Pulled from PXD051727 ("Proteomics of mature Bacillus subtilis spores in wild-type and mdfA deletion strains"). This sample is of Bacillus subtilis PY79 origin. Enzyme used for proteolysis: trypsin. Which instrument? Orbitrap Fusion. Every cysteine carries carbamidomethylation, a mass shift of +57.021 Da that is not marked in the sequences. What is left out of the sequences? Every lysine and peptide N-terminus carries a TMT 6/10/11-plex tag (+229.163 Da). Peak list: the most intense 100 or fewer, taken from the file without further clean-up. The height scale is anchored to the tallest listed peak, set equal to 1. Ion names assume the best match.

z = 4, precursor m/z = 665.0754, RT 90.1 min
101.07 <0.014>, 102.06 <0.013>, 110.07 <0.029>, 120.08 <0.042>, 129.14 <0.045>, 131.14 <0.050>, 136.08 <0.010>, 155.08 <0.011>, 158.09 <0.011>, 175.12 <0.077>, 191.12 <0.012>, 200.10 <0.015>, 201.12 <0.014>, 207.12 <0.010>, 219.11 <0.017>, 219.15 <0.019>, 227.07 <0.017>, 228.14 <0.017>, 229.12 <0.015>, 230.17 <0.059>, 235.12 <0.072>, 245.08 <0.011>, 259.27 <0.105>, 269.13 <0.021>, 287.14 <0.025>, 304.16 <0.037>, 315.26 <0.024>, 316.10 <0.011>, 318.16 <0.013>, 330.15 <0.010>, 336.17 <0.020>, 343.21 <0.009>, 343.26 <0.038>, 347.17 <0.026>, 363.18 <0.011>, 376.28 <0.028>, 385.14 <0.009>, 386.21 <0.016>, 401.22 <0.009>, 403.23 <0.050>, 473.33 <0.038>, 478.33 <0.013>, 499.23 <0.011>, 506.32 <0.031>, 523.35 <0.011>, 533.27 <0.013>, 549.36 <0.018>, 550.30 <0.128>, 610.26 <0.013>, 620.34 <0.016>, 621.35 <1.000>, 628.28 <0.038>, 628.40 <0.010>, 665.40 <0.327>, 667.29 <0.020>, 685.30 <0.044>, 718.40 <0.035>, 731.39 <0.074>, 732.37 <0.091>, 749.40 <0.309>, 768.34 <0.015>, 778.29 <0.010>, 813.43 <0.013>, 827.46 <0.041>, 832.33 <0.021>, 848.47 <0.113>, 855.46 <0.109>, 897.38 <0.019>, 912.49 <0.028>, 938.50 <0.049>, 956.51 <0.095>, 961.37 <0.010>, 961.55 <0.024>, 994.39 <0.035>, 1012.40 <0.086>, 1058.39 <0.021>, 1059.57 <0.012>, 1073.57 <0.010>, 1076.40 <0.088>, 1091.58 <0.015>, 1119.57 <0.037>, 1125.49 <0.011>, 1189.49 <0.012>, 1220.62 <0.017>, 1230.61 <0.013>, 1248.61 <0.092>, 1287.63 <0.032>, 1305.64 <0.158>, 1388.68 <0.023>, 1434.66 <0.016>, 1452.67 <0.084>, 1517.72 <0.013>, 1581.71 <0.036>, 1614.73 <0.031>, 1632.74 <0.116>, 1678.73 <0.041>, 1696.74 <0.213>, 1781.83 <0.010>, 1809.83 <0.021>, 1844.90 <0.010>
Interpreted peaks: y1 at 175.12; y2 at 304.16; y3 at 403.23; y4 at 550.30; y6 at 749.40; y7 at 848.47; y8 at 961.55; b1 at 343.26; b2 at 506.32; b3 at 621.35; b4 at 718.40; b5 at 855.46; b6 at 956.51; b7 at 1119.57; b8 at 1248.61; b9 at 1305.64; b10 at 1452.67; b11 at 1581.71; b12 at 1696.74; b13 at 1809.83; y1-NH3 at 158.09; y2-NH3 at 287.14; y3-NH3 at 386.21; y4-NH3 at 533.27; y6-H2O at 731.39; y6-NH3 at 732.37; b6-H2O at 938.50; b8-H2O at 1230.61; b9-H2O at 1287.63; b10-CH4SO at 1388.68; b10-H2O at 1434.66; b11-CH4SO at 1517.72; b12-CH4SO at 1632.74; b12-H2O at 1678.73; b14-CH4SO at 1844.90; a1 at 315.26; a2 at 478.33; a5 at 827.46; a7 at 1091.58; a8 at 1220.62; a13 at 1781.83; int(AF-CO) at 191.12; int(QA) at 200.10; int(DL-CO) at 201.12; int(PH-CO) at 207.12; int(AF) at 219.11; int(ED-H2O) at 227.07; int(VQ) at 228.14; int(DL) at 229.12; int(PH) at 235.12; int(ED) at 245.08; int(PHT-H2O) at 318.16; int(PHT) at 336.17; int(QAF) at 347.17; int(PHTY) at 499.23; int(PHTYE) at 628.28; int(PHTYEG) at 685.30; imm(Q) at 101.07; imm(E) at 102.06; imm(H) at 110.07; imm(F) at 120.08; imm(Y) at 136.08; intact tag at 230.17; reporter ion at 129.14; reporter ion at 131.14
Sequence: IYDPHTYEGM[+15.9949]EDLVQAFVER
Reliability: 99%
Other candidates: none
Chemical formula: C116[13C]4H178N27[15N]O38S
Monoisotopic mass: 2656.2682 Da
Intensity explained: 78%
Protein match: Phosphate acetyltransferase (pta, P39646)
Residues: 69-88
Organism: Bacillus subtilis
Order not fixed by the main ion series: Q15-A16